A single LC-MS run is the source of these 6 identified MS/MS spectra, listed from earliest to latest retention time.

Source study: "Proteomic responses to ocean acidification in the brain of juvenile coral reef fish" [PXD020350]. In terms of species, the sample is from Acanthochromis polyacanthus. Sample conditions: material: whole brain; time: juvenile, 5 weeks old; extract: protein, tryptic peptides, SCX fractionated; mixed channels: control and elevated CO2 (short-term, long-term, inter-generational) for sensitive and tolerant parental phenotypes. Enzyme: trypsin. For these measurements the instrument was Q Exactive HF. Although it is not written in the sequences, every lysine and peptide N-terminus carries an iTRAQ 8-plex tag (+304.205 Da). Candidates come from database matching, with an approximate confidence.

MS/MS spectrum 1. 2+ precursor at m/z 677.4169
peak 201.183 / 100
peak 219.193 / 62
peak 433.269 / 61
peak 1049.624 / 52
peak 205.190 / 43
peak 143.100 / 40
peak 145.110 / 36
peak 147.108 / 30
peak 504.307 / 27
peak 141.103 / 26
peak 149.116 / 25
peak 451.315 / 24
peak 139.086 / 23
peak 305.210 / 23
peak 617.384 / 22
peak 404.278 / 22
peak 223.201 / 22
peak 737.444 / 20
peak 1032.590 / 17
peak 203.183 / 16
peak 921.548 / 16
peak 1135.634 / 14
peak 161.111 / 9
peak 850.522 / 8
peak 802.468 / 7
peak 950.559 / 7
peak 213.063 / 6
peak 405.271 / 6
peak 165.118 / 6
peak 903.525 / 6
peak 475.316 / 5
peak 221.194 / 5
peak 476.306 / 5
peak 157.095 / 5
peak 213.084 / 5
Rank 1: QALGGATK
Match confidence: 99%
Other contenders: none
PTMs: only the fixed ones | Residues the ladder does not order: G4-A6
Identified fragments: [(451.315, "y1+ +K"), (737.444, "y5+"), (850.522, "y6+ +L"), (433.269, "b1+ +Q"), (504.307, "b2+ +A"), (617.384, "b3+ +L"), (802.468, "b6+ +GGA"), (903.525, "b7+ +T"), (405.271, "a1+"), (476.306, "a2+"), (305.210, "intact tag")]

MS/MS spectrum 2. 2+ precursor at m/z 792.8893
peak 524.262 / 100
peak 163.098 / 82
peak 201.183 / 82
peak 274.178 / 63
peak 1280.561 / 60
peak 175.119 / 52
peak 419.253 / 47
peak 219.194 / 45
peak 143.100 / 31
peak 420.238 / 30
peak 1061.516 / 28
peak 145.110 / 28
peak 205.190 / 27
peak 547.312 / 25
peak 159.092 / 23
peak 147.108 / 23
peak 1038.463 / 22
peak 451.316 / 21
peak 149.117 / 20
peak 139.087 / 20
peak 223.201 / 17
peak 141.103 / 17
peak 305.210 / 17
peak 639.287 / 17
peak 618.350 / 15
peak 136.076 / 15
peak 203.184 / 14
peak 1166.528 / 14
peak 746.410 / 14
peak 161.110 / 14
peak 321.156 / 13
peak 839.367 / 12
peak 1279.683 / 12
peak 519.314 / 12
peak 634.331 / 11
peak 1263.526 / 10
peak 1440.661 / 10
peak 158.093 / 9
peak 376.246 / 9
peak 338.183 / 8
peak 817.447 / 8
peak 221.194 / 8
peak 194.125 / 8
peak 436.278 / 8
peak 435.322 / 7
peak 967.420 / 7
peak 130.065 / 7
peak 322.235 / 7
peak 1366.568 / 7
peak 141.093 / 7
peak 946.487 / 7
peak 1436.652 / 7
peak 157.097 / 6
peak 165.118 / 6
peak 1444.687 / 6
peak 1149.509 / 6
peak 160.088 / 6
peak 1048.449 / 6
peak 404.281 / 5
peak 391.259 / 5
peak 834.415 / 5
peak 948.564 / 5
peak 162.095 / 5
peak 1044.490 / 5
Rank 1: NQAQAEDWYR
Match confidence: 99%
Other contenders: none
PTMs: only the fixed ones | Organism: Acanthochromis polyacanthus | Residues the ladder does not order: none
Identified fragments: [(175.119, "y1+ +R"), (338.183, "y2+ +Y"), (524.262, "y3+ +W"), (639.287, "y4+ +D"), (839.367, "y6+ +AE"), (967.420, "y7+ +Q"), (1038.463, "y8+ +A"), (1166.528, "y9+ +Q"), (419.253, "b1+ +N"), (547.312, "b2+ +Q"), (618.350, "b3+ +A"), (746.410, "b4+ +Q"), (817.447, "b5+ +A"), (946.487, "b6+ +E"), (1061.516, "b7+ +D"), (158.093, "y1-NH3+"), (321.156, "y2-NH3+"), (1044.490, "b7-NH3+"), (391.259, "a1+"), (519.314, "a2+"), (136.076, "immonium Y"), (159.092, "immonium W"), (305.210, "intact tag")]

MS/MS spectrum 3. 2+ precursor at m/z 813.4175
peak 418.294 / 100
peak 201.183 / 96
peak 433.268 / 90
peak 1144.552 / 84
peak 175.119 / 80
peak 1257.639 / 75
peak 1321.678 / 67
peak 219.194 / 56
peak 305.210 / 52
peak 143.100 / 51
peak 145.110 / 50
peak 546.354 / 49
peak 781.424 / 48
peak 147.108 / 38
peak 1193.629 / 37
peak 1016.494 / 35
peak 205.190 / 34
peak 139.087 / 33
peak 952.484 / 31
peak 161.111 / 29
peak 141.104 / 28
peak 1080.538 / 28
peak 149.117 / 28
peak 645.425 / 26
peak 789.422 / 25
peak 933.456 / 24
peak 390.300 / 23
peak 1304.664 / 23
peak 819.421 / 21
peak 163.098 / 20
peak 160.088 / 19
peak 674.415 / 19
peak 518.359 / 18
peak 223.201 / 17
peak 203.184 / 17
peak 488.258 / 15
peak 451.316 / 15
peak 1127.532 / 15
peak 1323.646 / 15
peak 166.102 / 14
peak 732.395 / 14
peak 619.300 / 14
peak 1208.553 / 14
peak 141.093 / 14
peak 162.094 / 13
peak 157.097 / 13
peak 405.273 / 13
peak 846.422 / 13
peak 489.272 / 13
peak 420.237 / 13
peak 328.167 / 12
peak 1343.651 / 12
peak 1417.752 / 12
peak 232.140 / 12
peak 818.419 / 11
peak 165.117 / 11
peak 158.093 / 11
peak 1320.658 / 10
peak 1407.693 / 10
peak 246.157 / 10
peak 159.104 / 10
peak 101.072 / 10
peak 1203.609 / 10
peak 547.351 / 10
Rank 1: IQM(+15.99)SNLMNQAR
Match confidence: 90%
Other contenders: none
PTMs: oxidation on M3 | Residues the ladder does not order: N5-L6, N8-Q9
Identified fragments: [(175.119, "y1+ +R"), (246.157, "y2+ +A"), (488.258, "y4+ +NQ"), (619.300, "y5+ +M"), (846.422, "y7+ +NL"), (933.456, "y8+ +S"), (1208.553, "y10+ +QM(+15.99)"), (418.294, "b1+ +I"), (546.354, "b2+ +Q"), (158.093, "y1-NH3+"), (1016.494, "y9-CH4SO+"), (1144.552, "y10-CH4SO+"), (390.300, "a1+"), (518.359, "a2+"), (781.424, "p-CH4SO++"), (101.072, "immonium Q"), (305.210, "intact tag")]
Probably co-isolated: QLQYGGSVGTVGR/2 at m/z 813.45, with y2+ 232.140, b3+ 674.415, y9+ 789.422, y10+ 952.484, y11+ 1080.538, y12+ 1193.629

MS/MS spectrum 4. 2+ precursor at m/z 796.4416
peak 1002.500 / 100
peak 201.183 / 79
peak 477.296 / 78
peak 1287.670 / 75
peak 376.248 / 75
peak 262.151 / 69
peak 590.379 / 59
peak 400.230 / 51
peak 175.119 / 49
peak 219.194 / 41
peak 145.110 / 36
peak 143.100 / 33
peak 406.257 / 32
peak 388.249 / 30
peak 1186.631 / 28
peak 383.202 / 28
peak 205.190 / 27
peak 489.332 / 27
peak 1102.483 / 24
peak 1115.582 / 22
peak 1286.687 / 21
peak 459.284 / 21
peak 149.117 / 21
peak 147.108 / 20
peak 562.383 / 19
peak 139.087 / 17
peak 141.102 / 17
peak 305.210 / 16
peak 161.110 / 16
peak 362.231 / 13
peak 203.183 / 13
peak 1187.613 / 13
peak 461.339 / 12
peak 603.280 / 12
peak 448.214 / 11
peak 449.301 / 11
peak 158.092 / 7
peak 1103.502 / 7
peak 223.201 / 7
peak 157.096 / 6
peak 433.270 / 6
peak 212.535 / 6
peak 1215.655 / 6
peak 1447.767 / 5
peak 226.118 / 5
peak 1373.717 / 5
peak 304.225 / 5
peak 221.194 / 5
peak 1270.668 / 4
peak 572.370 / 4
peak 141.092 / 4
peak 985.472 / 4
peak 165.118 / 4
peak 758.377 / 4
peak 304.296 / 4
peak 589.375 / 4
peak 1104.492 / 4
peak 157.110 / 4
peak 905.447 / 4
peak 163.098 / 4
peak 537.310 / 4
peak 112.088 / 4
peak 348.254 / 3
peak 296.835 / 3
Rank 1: TAIPFTQEPQR
Match confidence: 99%
Other contenders: none
PTMs: only the fixed ones | Residues the ladder does not order: T6-E8, P9-Q10
Identified fragments: [(175.119, "y1+ +R"), (400.230, "y3+ +PQ"), (758.377, "y6+ +TQE"), (905.447, "y7+ +F"), (1002.500, "y8+ +P"), (1115.582, "y9+ +I"), (1186.631, "y10+ +A"), (406.257, "b1+ +T"), (477.296, "b2+ +A"), (590.379, "b3+ +I"), (157.110, "y1-H2O+"), (158.092, "y1-NH3+"), (383.202, "y3-NH3+"), (985.472, "y8-NH3+"), (459.284, "b2-H2O+"), (572.370, "b3-H2O+"), (449.301, "a2+"), (562.383, "a3+"), (603.280, "internal-PFTQE"), (112.088, "immonium R-NH3"), (305.210, "intact tag")]

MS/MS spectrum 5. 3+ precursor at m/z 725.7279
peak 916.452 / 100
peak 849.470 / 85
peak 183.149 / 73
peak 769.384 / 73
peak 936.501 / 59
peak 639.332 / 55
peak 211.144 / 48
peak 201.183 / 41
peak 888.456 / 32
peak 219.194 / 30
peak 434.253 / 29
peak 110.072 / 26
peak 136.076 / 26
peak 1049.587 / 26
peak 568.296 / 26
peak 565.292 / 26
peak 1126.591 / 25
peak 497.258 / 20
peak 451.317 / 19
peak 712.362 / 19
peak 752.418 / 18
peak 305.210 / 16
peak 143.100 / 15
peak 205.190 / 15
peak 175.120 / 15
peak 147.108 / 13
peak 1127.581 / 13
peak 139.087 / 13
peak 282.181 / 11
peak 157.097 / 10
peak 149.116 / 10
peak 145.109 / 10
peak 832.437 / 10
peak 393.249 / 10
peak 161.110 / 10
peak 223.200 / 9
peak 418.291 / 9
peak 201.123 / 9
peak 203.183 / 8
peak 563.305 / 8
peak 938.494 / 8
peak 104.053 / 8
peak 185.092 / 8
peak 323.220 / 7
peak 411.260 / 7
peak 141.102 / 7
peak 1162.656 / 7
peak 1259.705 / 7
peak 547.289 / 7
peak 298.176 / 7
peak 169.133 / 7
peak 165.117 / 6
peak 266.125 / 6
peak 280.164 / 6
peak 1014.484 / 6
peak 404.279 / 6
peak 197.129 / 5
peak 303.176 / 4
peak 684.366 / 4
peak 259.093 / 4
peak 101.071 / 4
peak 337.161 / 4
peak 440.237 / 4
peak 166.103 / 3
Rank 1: EMFGFPLLSPIAAGHAGR
Match confidence: 99%
Other contenders: none
PTMs: only the fixed ones | Residues the ladder does not order: A16-G17
Identified fragments: [(175.120, "y1+ +R"), (303.176, "y3+ +AG"), (440.237, "y4+ +H"), (497.258, "y5+ +G"), (568.296, "y6+ +A"), (639.332, "y7+ +A"), (752.418, "y8+ +I"), (849.470, "y9+ +P"), (936.501, "y10+ +S"), (1049.587, "y11+ +L"), (1162.656, "y12+ +L"), (1259.705, "y13+ +P"), (434.253, "b1+ +E"), (565.292, "b2+ +M"), (712.362, "b3+ +F"), (769.384, "b4+ +G"), (916.452, "b5+ +F"), (1126.591, "b7+ +PL"), (832.437, "y9-NH3+"), (547.289, "b2-H2O+"), (684.366, "a3+"), (888.456, "a5+"), (157.097, "internal-SP-CO"), (183.149, "internal-PL-CO"), (185.092, "internal-SP"), (201.123, "internal-LS"), (211.144, "internal-PL"), (266.125, "internal-AGH"), (280.164, "internal-LSP-H2O"), (282.181, "internal-PIA"), (298.176, "internal-LSP"), (337.161, "internal-AAGH"), (411.260, "internal-PLLS"), (104.053, "immonium M"), (110.072, "immonium H"), (305.210, "intact tag")]

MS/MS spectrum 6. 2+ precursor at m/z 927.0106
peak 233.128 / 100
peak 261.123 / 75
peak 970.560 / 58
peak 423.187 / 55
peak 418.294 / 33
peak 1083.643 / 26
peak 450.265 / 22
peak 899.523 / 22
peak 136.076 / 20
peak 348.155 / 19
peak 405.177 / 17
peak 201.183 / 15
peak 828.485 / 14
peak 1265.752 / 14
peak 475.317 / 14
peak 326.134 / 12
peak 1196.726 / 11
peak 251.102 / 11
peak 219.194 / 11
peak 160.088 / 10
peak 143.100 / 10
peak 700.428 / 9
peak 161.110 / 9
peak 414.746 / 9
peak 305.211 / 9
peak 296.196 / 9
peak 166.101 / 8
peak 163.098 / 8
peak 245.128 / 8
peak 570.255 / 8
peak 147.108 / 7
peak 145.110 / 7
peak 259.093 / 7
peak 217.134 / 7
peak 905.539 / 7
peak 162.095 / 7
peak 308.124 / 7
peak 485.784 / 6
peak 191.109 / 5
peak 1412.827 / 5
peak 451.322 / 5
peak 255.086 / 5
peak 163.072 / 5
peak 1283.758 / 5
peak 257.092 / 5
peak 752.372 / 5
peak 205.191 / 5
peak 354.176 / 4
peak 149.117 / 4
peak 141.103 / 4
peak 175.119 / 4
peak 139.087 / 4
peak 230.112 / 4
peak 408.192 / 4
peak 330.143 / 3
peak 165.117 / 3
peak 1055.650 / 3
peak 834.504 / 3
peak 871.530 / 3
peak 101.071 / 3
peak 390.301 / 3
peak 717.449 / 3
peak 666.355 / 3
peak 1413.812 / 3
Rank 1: LGPQQAAILSFPYSG
Match confidence: 99%
Other contenders: none
PTMs: only the fixed ones | Organism: Acanthochromis polyacanthus | Residues the ladder does not order: P3-Q4, S14-G15
Identified fragments: [(163.072, "y2+ +SG"), (326.134, "y3+ +Y"), (423.187, "y4+ +P"), (570.255, "y5+ +F"), (418.294, "b1+ +L"), (475.317, "b2+ +G"), (700.428, "b4+ +PQ"), (828.485, "b5+ +Q"), (899.523, "b6+ +A"), (970.560, "b7+ +A"), (1083.643, "b8+ +I"), (1196.726, "b9+ +L"), (1283.758, "b10+ +S"), (308.124, "y3-H2O+"), (405.177, "y4-H2O+"), (1265.752, "b10-H2O+"), (1412.827, "b11-H2O+"), (1413.812, "b11-NH3+"), (390.301, "a1+"), (871.530, "a6+"), (1055.650, "a8+"), (217.134, "internal-FP-CO"), (233.128, "internal-PY-CO"), (245.128, "internal-FP"), (251.102, "internal-YS"), (261.123, "internal-PY"), (330.143, "internal-PYS-H2O"), (348.155, "internal-PYS"), (354.176, "internal-PQQ"), (408.192, "internal-FPY"), (101.071, "immonium Q"), (136.076, "immonium Y"), (305.211, "intact tag")]